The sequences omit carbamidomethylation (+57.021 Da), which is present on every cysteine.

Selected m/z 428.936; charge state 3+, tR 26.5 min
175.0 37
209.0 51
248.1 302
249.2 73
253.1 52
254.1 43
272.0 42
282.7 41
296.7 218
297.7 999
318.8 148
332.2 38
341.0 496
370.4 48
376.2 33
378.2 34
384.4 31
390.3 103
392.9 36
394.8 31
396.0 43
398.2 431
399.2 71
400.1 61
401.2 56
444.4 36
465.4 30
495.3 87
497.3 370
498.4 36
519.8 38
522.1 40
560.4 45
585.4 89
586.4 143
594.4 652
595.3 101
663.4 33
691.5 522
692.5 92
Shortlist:
1. RQLPPVPPKPR: very strong, 99%
Modified residues: none | Chemical formula: C59H101N19O13 | Share of listed intensity explained: 69% | Order taken from the database: R1-L3, P5-V6, P8-R11
Fragment matches: y4+ (497.3), y5+ (594.4), y5++ (297.7), y7++ (396.0), y8++ (444.4), b3+ (398.2), b4+ (495.3), b4++ (248.1), b6+ (691.5), b7++ (394.8), a3+ (370.4), b5++ or y8+++ (296.7), b3+ iso1 (399.2), y5+ iso1 (595.3), b6+ iso1 (692.5)

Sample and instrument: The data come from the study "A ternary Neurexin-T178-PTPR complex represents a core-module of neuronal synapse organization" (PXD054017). The study covers Mus musculus and Rattus norvegicus. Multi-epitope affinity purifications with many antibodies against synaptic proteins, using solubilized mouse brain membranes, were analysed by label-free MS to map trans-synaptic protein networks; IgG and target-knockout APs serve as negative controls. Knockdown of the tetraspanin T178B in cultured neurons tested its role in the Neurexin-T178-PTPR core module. Conditions of this sample: material: brain membrane fraction; treatment: affinity purification with anti-CAC1E; method: Orbitrap Elite, CID top10. enzyme=trypsin. Precursor fragmentation: CID. Low-resolution MS/MS; allow 0.5 m/z on fragment masses.